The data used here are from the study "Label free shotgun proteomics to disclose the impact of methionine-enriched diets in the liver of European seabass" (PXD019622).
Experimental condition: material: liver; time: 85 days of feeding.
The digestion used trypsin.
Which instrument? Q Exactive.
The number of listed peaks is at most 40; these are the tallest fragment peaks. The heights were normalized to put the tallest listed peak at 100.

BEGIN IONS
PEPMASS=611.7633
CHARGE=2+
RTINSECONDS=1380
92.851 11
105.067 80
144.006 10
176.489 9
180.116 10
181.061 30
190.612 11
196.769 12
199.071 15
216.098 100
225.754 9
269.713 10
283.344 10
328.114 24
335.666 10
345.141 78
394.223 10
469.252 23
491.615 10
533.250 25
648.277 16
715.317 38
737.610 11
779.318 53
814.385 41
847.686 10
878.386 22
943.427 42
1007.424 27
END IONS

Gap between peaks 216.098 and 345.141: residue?
They sit 129.043 apart, and that matches glutamate (E) (residue mass 129.043).

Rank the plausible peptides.
SQEVMDM[Oxidation]NPR
Match confidence: 99%

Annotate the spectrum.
{"y4": 533.250, "y5": 648.277, "y6": 779.318, "y7": 878.386, "y8": 1007.424, "b2": 216.098, "b3": 345.141, "y4-CH4SO": 469.252, "y6-CH4SO": 715.317, "y7-CH4SO": 814.385, "y8-CH4SO": 943.427, "b2-NH3": 199.071, "b3-NH3": 328.114}

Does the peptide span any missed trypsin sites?
Zero.

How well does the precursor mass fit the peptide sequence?
Using the theoretical m/z of 611.7632, one obtains an error of +0.2 ppm.

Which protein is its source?
Glutathione S-transferase rho (A0A8P4G7K0), residues 45 to 54.